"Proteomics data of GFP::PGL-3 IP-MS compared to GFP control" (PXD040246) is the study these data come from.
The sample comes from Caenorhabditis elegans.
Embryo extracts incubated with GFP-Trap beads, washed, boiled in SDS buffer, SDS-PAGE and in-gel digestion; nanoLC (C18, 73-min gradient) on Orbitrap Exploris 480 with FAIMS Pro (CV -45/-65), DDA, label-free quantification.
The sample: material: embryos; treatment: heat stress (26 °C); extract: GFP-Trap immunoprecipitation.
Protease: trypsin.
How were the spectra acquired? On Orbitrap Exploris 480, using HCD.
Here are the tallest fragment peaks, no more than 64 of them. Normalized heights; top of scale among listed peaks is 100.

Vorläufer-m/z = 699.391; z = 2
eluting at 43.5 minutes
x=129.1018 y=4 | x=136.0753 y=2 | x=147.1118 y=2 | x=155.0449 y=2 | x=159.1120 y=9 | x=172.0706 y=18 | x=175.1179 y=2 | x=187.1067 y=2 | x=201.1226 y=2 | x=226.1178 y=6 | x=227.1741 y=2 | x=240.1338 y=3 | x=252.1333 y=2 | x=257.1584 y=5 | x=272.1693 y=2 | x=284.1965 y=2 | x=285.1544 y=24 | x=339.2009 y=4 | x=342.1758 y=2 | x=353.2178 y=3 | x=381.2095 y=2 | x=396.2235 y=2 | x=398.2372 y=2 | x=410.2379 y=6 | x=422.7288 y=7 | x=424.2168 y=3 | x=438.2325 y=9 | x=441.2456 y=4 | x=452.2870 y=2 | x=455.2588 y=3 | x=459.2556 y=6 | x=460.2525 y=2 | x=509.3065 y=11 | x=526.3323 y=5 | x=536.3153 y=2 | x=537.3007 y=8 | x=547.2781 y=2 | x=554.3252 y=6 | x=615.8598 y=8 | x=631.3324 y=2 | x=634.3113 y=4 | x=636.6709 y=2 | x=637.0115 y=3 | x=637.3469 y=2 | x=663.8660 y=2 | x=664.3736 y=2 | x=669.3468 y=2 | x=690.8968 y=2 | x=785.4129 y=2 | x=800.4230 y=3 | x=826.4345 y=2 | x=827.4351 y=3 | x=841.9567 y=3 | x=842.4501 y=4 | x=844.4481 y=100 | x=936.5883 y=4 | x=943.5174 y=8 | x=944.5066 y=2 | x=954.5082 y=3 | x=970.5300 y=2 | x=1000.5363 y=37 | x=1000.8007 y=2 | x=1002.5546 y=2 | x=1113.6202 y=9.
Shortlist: {"GNLLGVPLSSSTPR": "almost certain"}
Calculated mass: 1396.7674 Da | Intensity explained: 68% | Backbone bonds with an ion: 10 of 13 | Source protein: Uncharacterized protein (C08F8.3, S6FN37) | Taxon: Caenorhabditis elegans | Neutral mass: 1396.767 Da | Order not fixed by the main ion series: G1-N2, P7-L8, S11-T12
Ions assigned: 844.4481 y8; 1000.5363 y10; 285.1544 b3; 172.0706 b2; 1113.6202 y11; 438.2325 b5-NH3; 943.5174 y9; 537.3007 b6-NH3; 422.7288 y8++; 554.3252 b6; 526.3323 a6; 257.1584 a3; 634.3113 y6; 455.2588 b5; 155.0449 b2-NH3; 381.2095 b4-NH3; 536.3153 b6-H2O; 227.1741 int. LL; 175.1179 y1; 201.1226 int. LS; 272.1693 y2; 547.2781 y5; 460.2525 y4; 284.1965 int. LLG; 826.4345 y8-H2O; 398.2372 b4